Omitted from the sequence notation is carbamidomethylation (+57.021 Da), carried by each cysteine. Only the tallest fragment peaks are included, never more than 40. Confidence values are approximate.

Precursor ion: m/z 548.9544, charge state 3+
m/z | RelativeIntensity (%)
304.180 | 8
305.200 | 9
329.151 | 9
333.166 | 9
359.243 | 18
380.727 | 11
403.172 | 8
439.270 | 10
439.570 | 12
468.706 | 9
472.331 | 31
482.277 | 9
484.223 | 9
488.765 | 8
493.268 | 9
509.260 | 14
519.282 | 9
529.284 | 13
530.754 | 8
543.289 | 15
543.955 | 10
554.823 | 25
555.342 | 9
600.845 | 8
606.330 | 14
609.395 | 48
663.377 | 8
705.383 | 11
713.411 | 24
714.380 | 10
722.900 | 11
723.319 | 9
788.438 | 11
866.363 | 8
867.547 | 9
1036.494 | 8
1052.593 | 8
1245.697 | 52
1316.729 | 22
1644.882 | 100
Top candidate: AEQAHGANSGIHIALR
ID confidence: 0.99
Other possibilities: nothing close
Theoretical neutral mass: 1643.8492 Da
Precursor mass error: -4.8 ppm
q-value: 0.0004
Assignments:
305.200,y(5) 2+
329.151,b(3)
359.243,y(3)
472.331,y(4)
482.277,y(9)-NH3 2+
543.289,p-NH3 3+
554.823,y(11) 2+
609.395,y(5)
714.380,y(14)-NH3 2+
722.900,y(14) 2+
1036.494,b(11)
1245.697,y(12)
1316.729,y(13)
1644.882,p

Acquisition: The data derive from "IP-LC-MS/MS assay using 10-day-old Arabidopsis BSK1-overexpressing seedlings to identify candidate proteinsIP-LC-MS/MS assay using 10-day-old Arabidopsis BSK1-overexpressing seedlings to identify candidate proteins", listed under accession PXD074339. Sample: Arabidopsis thaliana. The study seeks proteins that interact with the kinase BSK1 in Arabidopsis. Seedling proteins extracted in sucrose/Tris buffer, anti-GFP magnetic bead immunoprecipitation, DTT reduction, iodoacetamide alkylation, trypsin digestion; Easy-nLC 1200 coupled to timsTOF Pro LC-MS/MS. Sample details: material: seedlings; time: 10 days; extract: anti-GFP immunoprecipitation. Proteolytic enzyme: trypsin. Measured on timsTOF Pro (CID).